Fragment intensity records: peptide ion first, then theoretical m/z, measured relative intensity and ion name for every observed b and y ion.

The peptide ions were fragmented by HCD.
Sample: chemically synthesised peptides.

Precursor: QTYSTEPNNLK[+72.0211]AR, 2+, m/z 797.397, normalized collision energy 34
    1465.728: 2.4 y12+
    1364.680: 23.1 y11+
    1348.638: 1.3 b11+
    1201.617: 26.3 y10+
    1114.585: 21.3 y9+
    1013.537: 21.4 y8+
    884.495: 100.0 y7+
    787.442: 5.0 y6+
    673.399: 4.7 y5+
    559.356: 3.6 y4+
    507.272: 1.9 y8++
    480.209: 1.2 b4+
    446.272: 10.2 y3+
    442.751: 5.7 y7++
    393.177: 3.8 b3+
    246.156: 6.0 y2+
    230.114: 10.3 b2+
    175.119: 9.8 y1+

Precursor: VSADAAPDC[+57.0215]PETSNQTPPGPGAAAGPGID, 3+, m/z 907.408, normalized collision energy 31
    1644.681: 2.5 b16+
    1607.766: 3.4 y18+
    1076.537: 100.0 y13+
    979.484: 18.0 y12+
    887.356: 7.5 b9+
    882.432: 8.4 y11+
    825.410: 11.5 y10+
    727.326: 2.5 b8+
    671.336: 8.0 y8+
    612.299: 13.4 b7+
    529.262: 16.0 y6+
    515.246: 73.4 b6+
    458.225: 61.9 y5+
    444.209: 21.1 b5+
    401.203: 93.8 y4+
    373.172: 21.0 b4+
    304.150: 4.7 y3+
    247.129: 29.4 y2+
    187.108: 12.5 b2+
    134.045: 1.0 y1+

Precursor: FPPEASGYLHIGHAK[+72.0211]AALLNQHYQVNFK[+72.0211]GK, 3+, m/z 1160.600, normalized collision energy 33
    1055.552: 78.9 y8+
    892.489: 67.8 y7+
    404.250: 60.4 y3+
    245.128: 100.0 b2+

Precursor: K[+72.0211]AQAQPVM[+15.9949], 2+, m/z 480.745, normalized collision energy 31
    795.436: 5.9 b7+
    696.367: 2.3 b6+
    599.315: 43.0 b5+
    561.270: 1.8 y5+
    471.256: 29.6 b4+
    400.219: 30.0 b3+
    398.222: 1.7 b7++
    362.174: 37.9 y3+
    348.687: 0.3 b6++
    300.161: 18.4 b5++
    272.160: 17.8 b2+
    265.122: 16.4 y2+
    236.132: 1.2 b4++
    166.053: 100.0 y1+

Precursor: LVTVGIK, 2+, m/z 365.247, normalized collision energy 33
    616.403: 80.3 y6+
    517.334: 1.5 y5+
    470.297: 9.6 b5+
    416.287: 98.0 y4+
    317.218: 6.3 y3+
    314.207: 63.1 b3+
    308.705: 2.3 y6++
    260.197: 9.0 y2+
    213.160: 1.5 b2+
    147.113: 100.0 y1+

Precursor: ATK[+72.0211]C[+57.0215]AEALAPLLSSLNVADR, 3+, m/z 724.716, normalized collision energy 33
    1255.700: 6.8 y12+
    1184.663: 70.8 y11+
    1087.611: 21.8 y10+
    974.527: 57.2 y9+
    861.442: 100.0 y8+
    774.410: 29.5 y7+
    687.378: 13.7 y6+
    592.835: 19.6 y11++
    574.294: 23.5 y5+
    494.742: 5.7 b9++
    361.183: 9.5 y3+
    290.146: 6.1 y2+
    187.108: 4.8 b3++
    181.095: 6.5 y3++
    175.119: 39.2 y1+
    173.092: 5.8 b2+